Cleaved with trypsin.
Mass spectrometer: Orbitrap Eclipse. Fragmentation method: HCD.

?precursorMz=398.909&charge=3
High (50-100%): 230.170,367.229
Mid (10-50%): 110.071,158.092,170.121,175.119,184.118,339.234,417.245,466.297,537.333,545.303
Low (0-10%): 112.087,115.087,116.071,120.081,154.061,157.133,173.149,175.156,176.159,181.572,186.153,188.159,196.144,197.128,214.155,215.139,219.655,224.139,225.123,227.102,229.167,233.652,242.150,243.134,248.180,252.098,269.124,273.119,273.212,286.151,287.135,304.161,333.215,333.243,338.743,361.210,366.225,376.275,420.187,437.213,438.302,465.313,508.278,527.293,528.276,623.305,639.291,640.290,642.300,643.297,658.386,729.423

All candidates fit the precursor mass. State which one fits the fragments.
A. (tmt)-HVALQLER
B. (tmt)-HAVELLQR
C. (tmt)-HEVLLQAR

A, i.e. (tmt)-HVALQLER. b and y ions that find a matching peak: 11 for A, 5 for B and 3 for C.

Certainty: 99%
Assigned peaks: {"110.071": "H immonium", "112.087": "R-NH3 immonium", "158.092": "y1-NH3", "175.119": "y1", "184.118": "b1++", "214.155": "LQ-CO internal", "215.139": "LE-CO internal", "225.123": "LE-H2O internal", "230.170": "intact tag", "233.652": "b2++", "242.150": "LQ internal", "243.134": "LE internal", "286.151": "y2-H2O", "287.135": "y2-NH3", "304.161": "y2", "339.234": "a1", "367.229": "b1", "417.245": "y3", "438.302": "a2", "466.297": "b2", "527.293": "y4-H2O", "528.276": "y4-NH3", "537.333": "b3", "545.303": "y4", "658.386": "y5", "729.423": "y6"}